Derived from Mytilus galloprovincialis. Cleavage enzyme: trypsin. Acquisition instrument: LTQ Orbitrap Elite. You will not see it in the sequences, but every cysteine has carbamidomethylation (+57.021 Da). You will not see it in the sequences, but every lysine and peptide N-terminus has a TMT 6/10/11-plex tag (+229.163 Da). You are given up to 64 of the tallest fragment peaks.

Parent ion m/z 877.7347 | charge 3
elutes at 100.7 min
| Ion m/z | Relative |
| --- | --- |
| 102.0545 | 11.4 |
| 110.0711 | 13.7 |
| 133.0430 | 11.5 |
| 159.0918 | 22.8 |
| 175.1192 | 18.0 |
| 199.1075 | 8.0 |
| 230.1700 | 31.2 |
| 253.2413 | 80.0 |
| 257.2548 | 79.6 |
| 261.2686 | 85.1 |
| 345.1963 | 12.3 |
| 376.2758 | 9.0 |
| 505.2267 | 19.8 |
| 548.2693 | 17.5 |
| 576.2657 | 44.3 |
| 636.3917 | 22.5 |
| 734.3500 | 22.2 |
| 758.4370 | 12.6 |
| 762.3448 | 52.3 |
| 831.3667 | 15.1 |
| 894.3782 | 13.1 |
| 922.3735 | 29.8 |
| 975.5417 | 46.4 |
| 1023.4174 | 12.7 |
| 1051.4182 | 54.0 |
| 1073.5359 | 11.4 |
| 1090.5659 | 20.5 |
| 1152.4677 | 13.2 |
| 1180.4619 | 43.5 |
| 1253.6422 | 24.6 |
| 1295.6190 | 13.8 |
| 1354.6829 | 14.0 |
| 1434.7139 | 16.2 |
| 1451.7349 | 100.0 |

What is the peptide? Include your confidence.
{"DCAWCEEPTYDAENKER": 0.99}

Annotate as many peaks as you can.
  175.12 y1 +R
  975.54 y6
  1090.57 y7 +D
  1253.64 y8 +Y
  1354.68 y9 +T
  1451.73 y10 +P
  345.20 b1 +D
  505.23 b2 +C
  576.27 b3 +A
  762.34 b4 +W
  922.37 b5 +C
  1051.42 b6 +E
  1180.46 b7 +E
  758.44 y4-17
  1073.54 y7-17
  1434.71 y10-17
  548.27 a3
  734.35 a4
  894.38 a5
  1023.42 a6
  1152.47 a7
  199.11 int(PT)
  102.05 imm(E)
  133.04 imm(C(cam))
  159.09 imm(W)
  230.17 cleaved tag

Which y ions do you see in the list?
y1, y6, y7, y8, y9 and y10.

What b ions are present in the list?
b1, b2, b3, b4, b5, b6 and b7.